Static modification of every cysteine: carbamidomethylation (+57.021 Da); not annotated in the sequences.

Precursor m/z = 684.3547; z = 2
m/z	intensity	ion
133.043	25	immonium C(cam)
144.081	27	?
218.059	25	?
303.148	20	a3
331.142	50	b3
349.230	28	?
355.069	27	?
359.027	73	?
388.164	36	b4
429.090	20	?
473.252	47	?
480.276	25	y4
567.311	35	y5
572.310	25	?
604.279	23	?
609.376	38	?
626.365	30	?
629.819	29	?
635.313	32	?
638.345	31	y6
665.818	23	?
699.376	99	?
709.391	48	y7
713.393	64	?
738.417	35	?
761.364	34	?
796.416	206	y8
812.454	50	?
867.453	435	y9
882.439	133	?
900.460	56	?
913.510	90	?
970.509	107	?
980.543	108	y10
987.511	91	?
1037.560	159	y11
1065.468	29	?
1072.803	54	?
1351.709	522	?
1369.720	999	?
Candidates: {"GLCGIASAASYAVK": 0.99}
Chemical formula: C59H98N16O19S; Bond coverage: 8 of 13; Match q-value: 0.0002; From protein: Granulins domain-containing protein (CHLRE_05g247851v5, A8I5R9); Location: 337-350; Taxon: Chlamydomonas reinhardtii

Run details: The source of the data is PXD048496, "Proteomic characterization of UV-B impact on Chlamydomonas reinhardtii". The sample material stems from Chlamydomonas reinhardtii. Recorded for this sample: material: cells, membrane-enriched pellet; treatment: UV-B; time: 16 h; medium: High Salt Medium. The proteins underwent trypsin digestion. Spectrometer: Q Exactive HF.